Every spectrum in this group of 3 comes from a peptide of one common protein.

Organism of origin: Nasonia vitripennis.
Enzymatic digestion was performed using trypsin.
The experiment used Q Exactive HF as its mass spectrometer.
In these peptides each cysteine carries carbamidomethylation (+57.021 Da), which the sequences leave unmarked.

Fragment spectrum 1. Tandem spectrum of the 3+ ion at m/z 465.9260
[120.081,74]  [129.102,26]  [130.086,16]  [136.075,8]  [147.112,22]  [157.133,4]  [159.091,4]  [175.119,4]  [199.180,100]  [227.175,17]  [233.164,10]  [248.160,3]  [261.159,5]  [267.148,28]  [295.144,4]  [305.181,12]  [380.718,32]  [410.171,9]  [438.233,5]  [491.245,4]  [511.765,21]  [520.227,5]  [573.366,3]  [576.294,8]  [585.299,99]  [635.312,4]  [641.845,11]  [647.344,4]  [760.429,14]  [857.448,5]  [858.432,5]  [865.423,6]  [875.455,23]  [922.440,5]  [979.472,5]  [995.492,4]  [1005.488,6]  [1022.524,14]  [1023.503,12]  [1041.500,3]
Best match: LIFFDLRGEGTK
How sure: very strong, 99%
Other contenders: none in contention
Ion assignments: 147.112 y1, 248.160 y2, 305.181 y3, 491.245 y5, 647.344 y6, 760.429 y7, 380.718 y7 2+, 875.455 y8, 438.233 y8 2+, 1022.524 y9, 511.765 y9 2+, 585.299 y10 2+, 641.845 y11 2+, 227.175 b2, 129.102 y1-H2O, 130.086 y1-NH3, 857.448 y8-H2O, 858.432 y8-NH3, 1005.488 y9-NH3, 576.294 y10-H2O 2+, 199.180 a2, 233.164 int IF-CO, 261.159 int IF, 267.148 int FF-CO, 295.144 int FF, 410.171 int FFD, 120.081 immonium F

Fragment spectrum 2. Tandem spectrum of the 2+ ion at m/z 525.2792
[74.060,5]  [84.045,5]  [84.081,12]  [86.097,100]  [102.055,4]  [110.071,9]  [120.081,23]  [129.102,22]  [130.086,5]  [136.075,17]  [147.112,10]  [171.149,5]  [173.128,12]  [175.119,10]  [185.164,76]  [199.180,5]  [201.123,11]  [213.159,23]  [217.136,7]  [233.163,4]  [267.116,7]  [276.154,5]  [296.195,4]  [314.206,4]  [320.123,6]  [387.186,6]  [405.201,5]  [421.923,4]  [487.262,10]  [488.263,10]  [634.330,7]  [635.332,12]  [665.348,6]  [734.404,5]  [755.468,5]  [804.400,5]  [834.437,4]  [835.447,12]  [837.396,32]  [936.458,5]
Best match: LVGDFIEEK
How sure: very strong, 99%
Other contenders: none in contention
Ion assignments: 147.112 y1, 276.154 y2, 405.201 y3, 665.348 y5, 837.396 y7, 936.458 y8, 213.159 b2, 129.102 y1-H2O, 130.086 y1-NH3, 387.186 y3-H2O, 185.164 a2, 320.123 int GDF, 84.045 immonium E-H2O, 84.081 immonium K-NH3, 86.097 immonium L/I, 102.055 immonium E, 120.081 immonium F

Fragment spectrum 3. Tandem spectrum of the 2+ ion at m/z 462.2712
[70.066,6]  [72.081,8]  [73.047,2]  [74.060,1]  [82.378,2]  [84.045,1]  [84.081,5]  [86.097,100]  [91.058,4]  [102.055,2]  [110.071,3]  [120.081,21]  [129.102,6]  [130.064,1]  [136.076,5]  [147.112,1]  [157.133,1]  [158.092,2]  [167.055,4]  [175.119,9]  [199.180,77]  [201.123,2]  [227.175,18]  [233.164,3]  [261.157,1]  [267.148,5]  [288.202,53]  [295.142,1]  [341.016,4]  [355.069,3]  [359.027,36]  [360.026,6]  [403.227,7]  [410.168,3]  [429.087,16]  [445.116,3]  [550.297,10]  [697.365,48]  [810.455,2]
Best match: LIFFDLR
How sure: very strong, 99%
Other contenders: none in contention
Ion assignments: 175.119 y1, 288.202 y2, 403.227 y3, 550.297 y4, 697.365 y5, 810.455 y6, 227.175 b2, 158.092 y1-NH3, 199.180 a2, 233.164 int IF-CO, 261.157 int IF, 267.148 int FF-CO, 295.142 int FF, 410.168 int FFD, 86.097 immonium L/I, 120.081 immonium F

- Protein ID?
  Lysine--tRNA ligase (100114247, A0A7M7IQY8).

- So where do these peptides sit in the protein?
  LIFFDLR (158-164), LIFFDLRGEGTK (158-169), LVGDFIEEK (463-471).

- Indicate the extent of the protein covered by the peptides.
  21/614 residues (3%).